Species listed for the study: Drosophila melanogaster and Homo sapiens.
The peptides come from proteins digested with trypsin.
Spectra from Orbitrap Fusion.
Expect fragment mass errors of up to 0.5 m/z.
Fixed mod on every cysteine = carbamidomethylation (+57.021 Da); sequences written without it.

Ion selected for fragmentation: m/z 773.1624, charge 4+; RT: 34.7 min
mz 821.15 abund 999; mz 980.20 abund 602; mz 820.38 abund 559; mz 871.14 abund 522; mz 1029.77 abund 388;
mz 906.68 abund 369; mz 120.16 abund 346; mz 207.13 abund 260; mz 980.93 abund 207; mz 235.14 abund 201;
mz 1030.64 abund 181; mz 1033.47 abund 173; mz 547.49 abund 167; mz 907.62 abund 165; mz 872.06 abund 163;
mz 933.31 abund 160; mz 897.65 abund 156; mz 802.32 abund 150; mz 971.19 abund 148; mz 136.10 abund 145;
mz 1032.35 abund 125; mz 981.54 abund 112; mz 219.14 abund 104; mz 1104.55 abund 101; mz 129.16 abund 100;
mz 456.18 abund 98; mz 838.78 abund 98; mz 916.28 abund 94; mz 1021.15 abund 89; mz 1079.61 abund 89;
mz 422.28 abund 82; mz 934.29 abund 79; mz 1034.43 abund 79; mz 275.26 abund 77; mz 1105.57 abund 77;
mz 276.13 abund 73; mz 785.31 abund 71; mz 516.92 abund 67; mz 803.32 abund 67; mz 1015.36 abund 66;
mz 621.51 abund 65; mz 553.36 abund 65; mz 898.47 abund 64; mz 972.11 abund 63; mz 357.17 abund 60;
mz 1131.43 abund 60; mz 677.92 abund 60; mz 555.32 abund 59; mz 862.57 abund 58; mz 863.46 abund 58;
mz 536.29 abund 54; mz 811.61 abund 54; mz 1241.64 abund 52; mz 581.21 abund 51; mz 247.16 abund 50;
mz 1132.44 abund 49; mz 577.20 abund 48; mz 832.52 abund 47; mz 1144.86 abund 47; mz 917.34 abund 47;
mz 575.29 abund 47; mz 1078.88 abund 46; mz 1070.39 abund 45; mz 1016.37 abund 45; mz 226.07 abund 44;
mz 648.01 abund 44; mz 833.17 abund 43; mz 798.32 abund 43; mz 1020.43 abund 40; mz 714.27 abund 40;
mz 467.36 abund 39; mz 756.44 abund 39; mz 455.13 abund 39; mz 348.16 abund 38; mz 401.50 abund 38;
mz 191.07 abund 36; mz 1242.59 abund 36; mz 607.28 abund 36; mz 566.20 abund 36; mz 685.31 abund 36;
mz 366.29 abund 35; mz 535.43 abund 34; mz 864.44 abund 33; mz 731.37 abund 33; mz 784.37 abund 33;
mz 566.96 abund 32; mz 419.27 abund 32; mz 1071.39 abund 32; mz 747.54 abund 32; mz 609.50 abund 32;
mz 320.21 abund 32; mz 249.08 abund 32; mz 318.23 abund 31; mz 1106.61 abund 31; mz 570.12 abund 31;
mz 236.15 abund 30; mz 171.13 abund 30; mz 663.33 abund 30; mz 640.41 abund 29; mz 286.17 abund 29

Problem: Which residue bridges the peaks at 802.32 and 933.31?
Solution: Gap: 130.99 | Match: methionine (M) | Residue mass: 131.04

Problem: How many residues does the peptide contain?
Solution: The peptide has 29 residues.

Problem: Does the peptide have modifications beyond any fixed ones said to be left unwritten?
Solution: No, none to report.

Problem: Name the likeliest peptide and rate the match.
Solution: AYIDNPGAMVVFATPGMLHAGLSLQIFKK
Probability correct: 0.99

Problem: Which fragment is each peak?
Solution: 980.20 is y18(2+) | 820.38 is y15(2+) | 871.14 is y16(2+) | 1029.77 is y19(2+) | 906.68 is y17(2+) | 120.16 is imm. F | 235.14 is b2 | 1033.47 is y9 | 547.49 is y15(3+) | 933.31 is b9 | 897.65 is y17-H2O(2+) | 802.32 is b8 | 971.19 is y18-H2O(2+) | 136.10 is imm. Y | 1032.35 is b10 | 1104.55 is y10 | 916.28 is b9-NH3 | 1079.61 is y20(2+) | 422.28 is y3 | 934.29 is b9 iso1 | 1034.43 is y9 iso1 | 275.26 is y2 | 1105.57 is y10 iso1 | 803.32 is b8 iso1 | 1015.36 is b10-NH3 | 1131.43 is b11 | 1241.64 is y11 | 1132.44 is b11 iso1 | 577.20 is b5 | 917.34 is b9-NH3 iso1 | 1016.37 is b10-NH3 iso1 | 348.16 is b3 | 1242.59 is y11 iso1 | 731.37 is b7 | 663.33 is y5